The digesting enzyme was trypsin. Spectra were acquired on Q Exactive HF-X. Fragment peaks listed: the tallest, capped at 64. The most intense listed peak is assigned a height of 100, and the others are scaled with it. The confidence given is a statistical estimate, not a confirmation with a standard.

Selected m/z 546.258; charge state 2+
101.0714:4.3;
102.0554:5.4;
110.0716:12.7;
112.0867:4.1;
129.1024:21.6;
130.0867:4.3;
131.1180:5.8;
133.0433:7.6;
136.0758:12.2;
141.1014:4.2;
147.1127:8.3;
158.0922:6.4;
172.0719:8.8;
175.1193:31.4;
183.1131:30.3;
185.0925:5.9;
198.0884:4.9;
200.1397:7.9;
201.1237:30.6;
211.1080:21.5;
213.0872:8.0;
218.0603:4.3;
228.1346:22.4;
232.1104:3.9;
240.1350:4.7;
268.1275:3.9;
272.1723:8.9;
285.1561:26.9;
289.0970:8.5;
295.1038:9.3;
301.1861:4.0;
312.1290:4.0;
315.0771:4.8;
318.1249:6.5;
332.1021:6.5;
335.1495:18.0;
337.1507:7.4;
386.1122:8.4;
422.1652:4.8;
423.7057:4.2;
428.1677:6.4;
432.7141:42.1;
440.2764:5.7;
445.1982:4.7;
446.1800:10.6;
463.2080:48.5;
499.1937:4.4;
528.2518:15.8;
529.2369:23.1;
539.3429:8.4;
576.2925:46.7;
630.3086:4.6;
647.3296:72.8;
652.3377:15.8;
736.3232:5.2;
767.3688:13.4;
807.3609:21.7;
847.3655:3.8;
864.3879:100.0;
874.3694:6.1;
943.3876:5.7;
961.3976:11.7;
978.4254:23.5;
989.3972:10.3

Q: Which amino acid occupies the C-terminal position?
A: Arginine [R].

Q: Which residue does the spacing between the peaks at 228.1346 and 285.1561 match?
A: That is a gap of 57.0215, so it matches glycine (G) (residue mass 57.0215).

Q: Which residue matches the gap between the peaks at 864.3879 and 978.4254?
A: The spacing comes out at 114.0375. That corresponds to asparagine (N), residue mass 114.0429.

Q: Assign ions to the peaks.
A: 101.0714 immonium Q, 112.0867 immonium R-NH3, 133.0433 immonium C(cam), 158.0922 y1-NH3, 172.0719 int NG, 175.1193 y1, 200.1397 a2, 211.1080 b2-NH3, 218.0603 int GC(+57.02), 228.1346 b2, 268.1275 b3-NH3, 285.1561 b3, 289.0970 int QC(+57.02), 318.1249 y2-NH3, 332.1021 int NGC(+57.02), 335.1495 y2, 445.1982 y3-H2O, 446.1800 y3-NH3, 463.2080 y3, 499.1937 b5-NH3, 576.2925 y4, 630.3086 y5-NH3, 647.3296 y5, 807.3609 y6, 864.3879 y7, 961.3976 y8-NH3, 978.4254 y8

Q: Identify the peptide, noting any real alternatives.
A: LNGC(+57.02)AIQC(+57.02)R
Assignment confidence: 99%

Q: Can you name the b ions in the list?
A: b2 and b3.